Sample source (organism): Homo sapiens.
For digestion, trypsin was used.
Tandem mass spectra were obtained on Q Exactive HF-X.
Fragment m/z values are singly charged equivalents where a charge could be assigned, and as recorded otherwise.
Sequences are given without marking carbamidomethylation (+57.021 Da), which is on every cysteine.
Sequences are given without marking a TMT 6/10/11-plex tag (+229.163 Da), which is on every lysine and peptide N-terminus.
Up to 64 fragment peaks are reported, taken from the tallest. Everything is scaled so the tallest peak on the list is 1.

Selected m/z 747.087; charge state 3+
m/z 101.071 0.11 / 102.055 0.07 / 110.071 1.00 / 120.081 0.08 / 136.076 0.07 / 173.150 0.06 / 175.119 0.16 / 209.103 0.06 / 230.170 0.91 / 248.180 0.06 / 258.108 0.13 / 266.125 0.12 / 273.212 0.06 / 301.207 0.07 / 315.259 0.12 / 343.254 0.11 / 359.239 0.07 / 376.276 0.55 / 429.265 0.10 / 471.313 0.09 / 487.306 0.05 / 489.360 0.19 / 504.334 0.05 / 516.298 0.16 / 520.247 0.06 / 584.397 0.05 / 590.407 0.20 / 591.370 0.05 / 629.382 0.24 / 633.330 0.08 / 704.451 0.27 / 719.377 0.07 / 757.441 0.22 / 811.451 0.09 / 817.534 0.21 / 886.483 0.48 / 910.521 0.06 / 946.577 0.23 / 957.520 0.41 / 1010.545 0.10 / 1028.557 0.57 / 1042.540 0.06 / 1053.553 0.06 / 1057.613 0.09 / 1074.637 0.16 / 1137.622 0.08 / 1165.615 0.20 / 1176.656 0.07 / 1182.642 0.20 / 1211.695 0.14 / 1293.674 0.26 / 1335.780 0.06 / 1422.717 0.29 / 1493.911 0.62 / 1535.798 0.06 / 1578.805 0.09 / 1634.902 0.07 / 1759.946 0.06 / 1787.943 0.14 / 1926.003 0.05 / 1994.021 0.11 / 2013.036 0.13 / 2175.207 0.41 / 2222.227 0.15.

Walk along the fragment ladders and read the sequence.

The precursor has m/z 747.087 and charge 3+, which gives a neutral mass of 2238.239 Da.

In the y series, reading runs from the C-terminus and begins at water plus a proton (19.018):
y1 376.276: +357.258 = K(+229.16)
y2 489.360: +113.084 = L/I
y3 590.407: +101.047 = T
y4 704.451: +114.044 = N
y5 817.534: +113.083 = L/I
y6 946.577: +129.043 = E
y7 1074.637: +128.060 = Q
y8 1211.695: +137.058 = H
Interval from the last y ion to the full peptide (MH+): 1027.55 = a gap (residues unknown)

b ladder (N-terminus first), start = proton (1.007):
b1 301.207: +300.200 = A with the terminal +229.16
b2 429.265: +128.058 = Q
b3 516.298: +87.033 = S
b4 629.382: +113.084 = L/I
b5 757.441: +128.059 = Q
b6 886.483: +129.042 = E
b7 957.520: +71.037 = A
b8 1028.557: +71.037 = A
b9 1165.615: +137.058 = H
b10 1293.674: +128.059 = Q
b11 1422.717: +129.043 = E
b12 1535.798: +113.081 = L/I

So the match is AQSLQEAAHQELNTLK, and its mass works out to 2238.237 Da. Caveat: nothing in these steps tells L from I.

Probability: 99%
What each peak is: imm. Q 101.071, imm. E 102.055, imm. H 110.071, int(AH) 209.103, intact tag 230.170, int(QE) 258.108, int(HQ) 266.125, a1 273.212, b1 301.207, y1 376.276, b2 429.265, y2 489.360, b3 516.298, y3 590.407, b4 629.382, y4 704.451, b5 757.441, y5 817.534, b6 886.483, y6 946.577, b7 957.520, b8-H2O 1010.545, b8 1028.557, y7-NH3 1057.613, y7 1074.637, a9 1137.622, b9 1165.615, y8 1211.695, b10 1293.674, b11 1422.717, b12 1535.798